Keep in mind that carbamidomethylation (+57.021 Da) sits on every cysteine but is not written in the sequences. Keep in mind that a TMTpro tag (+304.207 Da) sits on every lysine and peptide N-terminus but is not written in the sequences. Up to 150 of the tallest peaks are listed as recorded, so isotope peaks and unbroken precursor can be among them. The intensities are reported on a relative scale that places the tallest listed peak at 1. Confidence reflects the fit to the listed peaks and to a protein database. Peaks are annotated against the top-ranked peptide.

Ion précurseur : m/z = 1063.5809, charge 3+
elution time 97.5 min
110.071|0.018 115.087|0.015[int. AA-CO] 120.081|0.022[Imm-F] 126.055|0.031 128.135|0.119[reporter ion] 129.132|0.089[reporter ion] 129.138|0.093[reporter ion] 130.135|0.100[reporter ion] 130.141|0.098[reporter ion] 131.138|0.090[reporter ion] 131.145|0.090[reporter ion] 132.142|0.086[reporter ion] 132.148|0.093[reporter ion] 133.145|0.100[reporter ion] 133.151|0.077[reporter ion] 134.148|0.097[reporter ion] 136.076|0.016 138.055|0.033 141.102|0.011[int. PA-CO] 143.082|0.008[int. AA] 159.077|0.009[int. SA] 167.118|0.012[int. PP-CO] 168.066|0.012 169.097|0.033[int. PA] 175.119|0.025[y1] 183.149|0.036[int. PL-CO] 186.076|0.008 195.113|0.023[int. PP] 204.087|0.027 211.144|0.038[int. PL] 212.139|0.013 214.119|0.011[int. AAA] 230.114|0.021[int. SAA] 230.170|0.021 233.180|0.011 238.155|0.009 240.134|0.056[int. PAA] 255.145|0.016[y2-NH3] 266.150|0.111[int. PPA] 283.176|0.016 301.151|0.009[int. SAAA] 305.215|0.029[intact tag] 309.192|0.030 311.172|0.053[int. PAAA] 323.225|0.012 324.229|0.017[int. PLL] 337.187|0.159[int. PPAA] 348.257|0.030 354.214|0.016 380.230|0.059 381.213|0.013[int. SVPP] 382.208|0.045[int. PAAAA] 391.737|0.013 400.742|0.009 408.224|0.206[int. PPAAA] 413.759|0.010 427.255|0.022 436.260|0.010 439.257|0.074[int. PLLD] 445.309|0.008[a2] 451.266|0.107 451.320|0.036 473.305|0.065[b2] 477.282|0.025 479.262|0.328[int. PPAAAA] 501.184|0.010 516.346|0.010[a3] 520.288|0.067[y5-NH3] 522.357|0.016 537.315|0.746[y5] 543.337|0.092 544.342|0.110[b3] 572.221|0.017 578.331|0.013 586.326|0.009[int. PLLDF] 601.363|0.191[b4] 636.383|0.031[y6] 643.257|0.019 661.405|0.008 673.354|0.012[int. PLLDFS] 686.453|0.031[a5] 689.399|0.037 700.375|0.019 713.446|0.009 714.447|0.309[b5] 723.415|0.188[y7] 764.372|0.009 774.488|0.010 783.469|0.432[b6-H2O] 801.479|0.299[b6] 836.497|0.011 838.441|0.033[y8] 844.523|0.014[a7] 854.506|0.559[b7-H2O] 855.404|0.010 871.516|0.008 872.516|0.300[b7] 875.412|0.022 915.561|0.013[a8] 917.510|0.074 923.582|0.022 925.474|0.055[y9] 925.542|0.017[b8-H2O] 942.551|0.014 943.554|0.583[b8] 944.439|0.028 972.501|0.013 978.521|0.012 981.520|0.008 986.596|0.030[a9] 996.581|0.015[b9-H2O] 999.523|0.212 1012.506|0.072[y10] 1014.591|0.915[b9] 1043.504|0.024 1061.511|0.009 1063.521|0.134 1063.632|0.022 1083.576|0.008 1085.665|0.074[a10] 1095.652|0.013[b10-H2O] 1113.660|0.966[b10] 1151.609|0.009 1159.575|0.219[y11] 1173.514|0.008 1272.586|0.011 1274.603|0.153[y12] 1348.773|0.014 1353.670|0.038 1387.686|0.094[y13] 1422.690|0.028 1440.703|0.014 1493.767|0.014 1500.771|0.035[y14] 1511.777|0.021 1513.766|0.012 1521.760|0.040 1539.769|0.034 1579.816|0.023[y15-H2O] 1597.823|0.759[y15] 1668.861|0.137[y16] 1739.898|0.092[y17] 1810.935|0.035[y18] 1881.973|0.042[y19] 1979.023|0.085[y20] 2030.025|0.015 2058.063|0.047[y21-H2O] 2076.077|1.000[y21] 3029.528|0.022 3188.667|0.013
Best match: PAAGLSAAAVPPAAAAPLLDFSSDSVPPAPR
Est. probability: 98%
PTMs: only the fixed ones; Error: +0.2 ppm; Share of listed intensity explained: 87%; Backbone bonds with an ion: 26 of 30; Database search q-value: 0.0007; Source protein: Reticulon-4 (Rtn4, Q9JK11); Taxon: Rattus norvegicus; Observed mass: 3187.721 Da; Stretches of unproven order: P1-A2, P27-P30

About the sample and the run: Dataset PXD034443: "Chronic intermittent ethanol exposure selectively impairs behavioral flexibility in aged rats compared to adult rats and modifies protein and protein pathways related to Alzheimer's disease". Organism: Rattus norvegicus. The sample: material: hippocampus; time: aged (70 weeks old at start); tmt mix: ethanol gavage and water gavage rats; fraction: 7. The proteins had been digested by trypsin. Instrument = Q Exactive HF.